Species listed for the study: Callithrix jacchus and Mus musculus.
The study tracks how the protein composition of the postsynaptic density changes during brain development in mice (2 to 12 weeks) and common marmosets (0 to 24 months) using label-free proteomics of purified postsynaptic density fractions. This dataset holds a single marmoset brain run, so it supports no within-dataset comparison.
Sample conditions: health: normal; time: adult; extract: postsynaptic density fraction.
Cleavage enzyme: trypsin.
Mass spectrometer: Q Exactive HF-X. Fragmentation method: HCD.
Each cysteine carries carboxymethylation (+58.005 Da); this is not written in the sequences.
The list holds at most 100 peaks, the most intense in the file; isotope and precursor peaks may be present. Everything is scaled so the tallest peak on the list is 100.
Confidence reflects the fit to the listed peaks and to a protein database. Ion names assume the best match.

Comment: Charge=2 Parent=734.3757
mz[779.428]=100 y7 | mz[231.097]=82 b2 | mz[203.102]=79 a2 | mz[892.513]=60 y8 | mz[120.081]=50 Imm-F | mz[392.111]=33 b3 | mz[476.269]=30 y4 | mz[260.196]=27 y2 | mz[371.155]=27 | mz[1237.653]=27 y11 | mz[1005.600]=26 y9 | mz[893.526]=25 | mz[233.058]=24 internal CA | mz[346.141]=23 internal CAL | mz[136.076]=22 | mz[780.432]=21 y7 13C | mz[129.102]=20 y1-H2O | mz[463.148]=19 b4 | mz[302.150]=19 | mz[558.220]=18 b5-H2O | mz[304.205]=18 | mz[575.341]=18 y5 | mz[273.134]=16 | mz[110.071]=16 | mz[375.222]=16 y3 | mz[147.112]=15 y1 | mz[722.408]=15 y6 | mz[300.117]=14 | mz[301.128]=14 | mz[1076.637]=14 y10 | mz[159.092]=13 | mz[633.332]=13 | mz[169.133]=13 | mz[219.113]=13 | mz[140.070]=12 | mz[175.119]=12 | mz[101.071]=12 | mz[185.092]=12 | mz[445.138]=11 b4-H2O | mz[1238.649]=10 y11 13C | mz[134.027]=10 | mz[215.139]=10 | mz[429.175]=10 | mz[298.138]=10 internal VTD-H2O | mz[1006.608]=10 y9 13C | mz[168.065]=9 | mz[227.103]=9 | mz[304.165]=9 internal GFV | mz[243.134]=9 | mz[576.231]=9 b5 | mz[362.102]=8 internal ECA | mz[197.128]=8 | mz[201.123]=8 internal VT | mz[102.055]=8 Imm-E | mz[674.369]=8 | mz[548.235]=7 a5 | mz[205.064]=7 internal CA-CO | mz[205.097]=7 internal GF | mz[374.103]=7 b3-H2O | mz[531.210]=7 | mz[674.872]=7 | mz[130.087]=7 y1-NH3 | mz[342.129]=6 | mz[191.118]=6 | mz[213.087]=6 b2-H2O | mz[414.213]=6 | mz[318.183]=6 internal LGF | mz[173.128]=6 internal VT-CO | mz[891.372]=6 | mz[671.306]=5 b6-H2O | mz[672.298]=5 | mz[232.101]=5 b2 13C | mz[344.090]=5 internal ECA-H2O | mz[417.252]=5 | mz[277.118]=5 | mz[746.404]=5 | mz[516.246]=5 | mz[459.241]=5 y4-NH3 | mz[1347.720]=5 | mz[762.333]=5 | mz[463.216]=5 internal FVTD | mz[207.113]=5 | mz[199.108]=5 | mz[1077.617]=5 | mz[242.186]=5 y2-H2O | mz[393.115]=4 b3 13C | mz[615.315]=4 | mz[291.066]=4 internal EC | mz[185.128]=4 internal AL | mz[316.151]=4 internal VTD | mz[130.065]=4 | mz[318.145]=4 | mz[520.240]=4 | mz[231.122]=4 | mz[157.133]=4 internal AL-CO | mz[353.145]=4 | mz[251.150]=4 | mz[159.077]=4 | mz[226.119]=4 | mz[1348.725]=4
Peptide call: TECALLGFVTDLK
Certainty: 99%
Modified residues: only the fixed ones
Formula: C65H106N14O22S
Theoretical neutral mass: 1466.7327 Da
Precursor mass error: +2.8 ppm
Bond coverage: 11 of 12
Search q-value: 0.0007
Source protein: Calcium-transporting ATPase (ATP2B4, U3D6X1)
Position in protein: 535-547
Species: Callithrix jacchus
Neutral mass: 1466.737 Da